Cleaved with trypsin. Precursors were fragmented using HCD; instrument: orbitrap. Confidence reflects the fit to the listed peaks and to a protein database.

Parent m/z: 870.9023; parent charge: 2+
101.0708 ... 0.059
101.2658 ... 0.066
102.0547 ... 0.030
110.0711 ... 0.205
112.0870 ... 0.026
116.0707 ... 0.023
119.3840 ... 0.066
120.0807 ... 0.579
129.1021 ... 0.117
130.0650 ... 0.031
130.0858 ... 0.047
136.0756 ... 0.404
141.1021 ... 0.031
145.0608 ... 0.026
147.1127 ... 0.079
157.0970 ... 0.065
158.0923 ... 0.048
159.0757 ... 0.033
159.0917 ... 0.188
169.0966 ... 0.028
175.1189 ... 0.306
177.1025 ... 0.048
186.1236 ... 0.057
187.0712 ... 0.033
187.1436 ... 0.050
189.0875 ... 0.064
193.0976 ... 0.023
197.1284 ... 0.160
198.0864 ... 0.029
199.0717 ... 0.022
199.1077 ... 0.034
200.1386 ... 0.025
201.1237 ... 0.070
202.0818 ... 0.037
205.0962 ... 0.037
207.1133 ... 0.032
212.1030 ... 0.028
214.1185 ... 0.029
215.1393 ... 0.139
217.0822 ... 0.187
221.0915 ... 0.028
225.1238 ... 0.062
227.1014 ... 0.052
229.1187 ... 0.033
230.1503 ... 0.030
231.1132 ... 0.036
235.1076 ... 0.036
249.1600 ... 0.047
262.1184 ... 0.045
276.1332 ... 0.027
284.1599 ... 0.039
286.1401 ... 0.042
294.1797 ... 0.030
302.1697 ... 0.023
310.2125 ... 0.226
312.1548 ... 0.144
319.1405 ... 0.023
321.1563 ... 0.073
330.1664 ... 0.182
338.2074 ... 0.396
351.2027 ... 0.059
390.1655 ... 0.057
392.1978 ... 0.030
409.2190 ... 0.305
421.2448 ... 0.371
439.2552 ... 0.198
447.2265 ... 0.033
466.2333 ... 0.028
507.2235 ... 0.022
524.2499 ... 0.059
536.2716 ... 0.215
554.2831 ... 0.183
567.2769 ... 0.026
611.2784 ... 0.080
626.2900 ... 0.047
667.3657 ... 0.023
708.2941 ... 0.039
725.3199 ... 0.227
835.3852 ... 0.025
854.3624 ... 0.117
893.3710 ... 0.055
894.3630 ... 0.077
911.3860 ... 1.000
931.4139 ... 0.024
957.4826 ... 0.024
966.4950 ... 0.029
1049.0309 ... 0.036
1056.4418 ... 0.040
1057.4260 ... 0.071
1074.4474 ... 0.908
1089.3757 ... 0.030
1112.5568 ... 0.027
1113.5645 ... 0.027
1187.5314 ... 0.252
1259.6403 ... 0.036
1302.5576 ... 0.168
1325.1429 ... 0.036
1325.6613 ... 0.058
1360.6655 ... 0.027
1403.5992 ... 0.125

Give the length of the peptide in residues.
Residue count: 15.

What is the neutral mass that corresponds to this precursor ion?
1739.790 Da, which is the difference m/z − 1.00728 multiplied by 2.

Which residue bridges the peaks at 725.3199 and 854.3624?
The peaks are 129.0425 apart, matching glutamate (E) with residue mass 129.0426.

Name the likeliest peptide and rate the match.
(-17.03)-QLITDLYGENSDAYR - strong, 90%

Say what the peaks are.
y8+	911.39
y9+	1074.45
imm Y	136.08
b3+	338.21
b4-H2O+	421.24
y1+	175.12
y3+	409.22
y10+	1187.53
y6+	725.32
a3+	310.21
b5-H2O+	536.27
b4+	439.26
internal-TD	217.08
b5+	554.28
internal-ITD	330.17
y11+	1302.56
a2+	197.13
internal-ITD-H2O	312.15
internal-IT	215.14
y12+	1403.60
y7+	854.36
y5+	611.28
y8-NH3+	894.36
y2-NH3+	321.16
y9-NH3+	1057.43
internal-DL-CO	201.12
internal-TD-CO	189.09
b2+	225.12
imm Q	101.07
y4+	524.25
y8-H2O+	893.37
internal-IT-CO	187.14
y1-NH3+	158.09
y9-H2O+	1056.44
y6-NH3+	708.29
internal-NS	202.08
internal-AY	235.11
internal-GE	187.07
internal-DL	229.12
internal-GE-CO	159.08
b2-H2O+	207.11
imm E	102.05
internal-YG	221.09
imm R-NH3	112.09
internal-YG-CO	193.10
b6+	667.37
y4-NH3+	507.22
internal-TD-H2O	199.07

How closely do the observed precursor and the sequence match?
Taking 870.9074 as the calculated m/z, the error equals -5.9 ppm.

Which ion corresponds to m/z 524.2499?
m/z 524.2499 corresponds to y4+, i.e. the last 4 residues (DAYR), charge 1+.

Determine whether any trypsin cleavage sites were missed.
Count: 0.